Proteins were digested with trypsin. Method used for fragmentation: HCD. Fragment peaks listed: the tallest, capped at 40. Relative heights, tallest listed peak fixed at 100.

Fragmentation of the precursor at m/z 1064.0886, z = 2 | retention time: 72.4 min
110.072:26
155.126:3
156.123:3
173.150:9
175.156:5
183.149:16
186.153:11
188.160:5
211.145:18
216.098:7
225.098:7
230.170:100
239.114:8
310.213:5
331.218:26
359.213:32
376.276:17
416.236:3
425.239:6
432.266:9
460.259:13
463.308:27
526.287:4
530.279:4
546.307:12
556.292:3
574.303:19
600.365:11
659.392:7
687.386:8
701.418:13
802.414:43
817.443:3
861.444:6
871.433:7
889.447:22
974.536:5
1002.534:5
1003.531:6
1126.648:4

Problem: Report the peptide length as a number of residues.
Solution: Peptide length = 15 residues.

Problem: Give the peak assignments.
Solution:
ion	m/z
immonium H	110.07
LP-CO internal	183.15
LP internal	211.15
TN internal	216.10
HS internal	225.10
cleaved tag	230.17
TH internal	239.11
PLV internal	310.21
a1	331.22
b1	359.21
y1	376.28
PLVD internal	425.24
a2	432.27
b2	460.26
y2	463.31
PLVDT internal	526.29
a3	546.31
b3-H2O	556.29
b3	574.30
y3	600.37
a4	659.39
b4	687.39
y4	701.42
b5	802.41
b6-H2O	871.43
b6	889.45
a7	974.54
b7	1002.53
b7 iso1	1003.53

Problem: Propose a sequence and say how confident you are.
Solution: [TMT6plex]-ETNLDSLPLVDTHSK[TMT6plex] (99%)

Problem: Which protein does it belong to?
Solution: Vimentin (VIM, P08670), residues 425 to 439.